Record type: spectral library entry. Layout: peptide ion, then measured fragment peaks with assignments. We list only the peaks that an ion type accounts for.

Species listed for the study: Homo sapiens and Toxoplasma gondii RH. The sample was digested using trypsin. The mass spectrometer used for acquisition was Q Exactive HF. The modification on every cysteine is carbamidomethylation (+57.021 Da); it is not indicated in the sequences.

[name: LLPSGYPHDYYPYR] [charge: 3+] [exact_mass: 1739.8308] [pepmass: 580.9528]
136.076;0.019 Y immonium
175.120;0.018 y1
199.181;0.045 a2
235.120;0.023 internal PH
242.114;0.025 internal PSG
350.145;0.022 internal PHD
405.177;0.024 internal PSGY
418.211;0.026 y3-NH3
435.236;0.080 y3
502.231;0.016 internal PSGYP
507.229;0.136 y7++
513.207;0.012 internal YPHD
555.755;0.248 y8++
598.302;0.069 y4
665.802;0.014 y10++
676.276;0.031 internal PHDYY
709.314;0.115 y11++
757.843;0.051 y12++
761.364;0.363 y5
876.390;0.553 y6
1013.445;0.294 y7
1110.503;1.000 y8
1330.581;0.068 y10
END
Posterior probability: 99%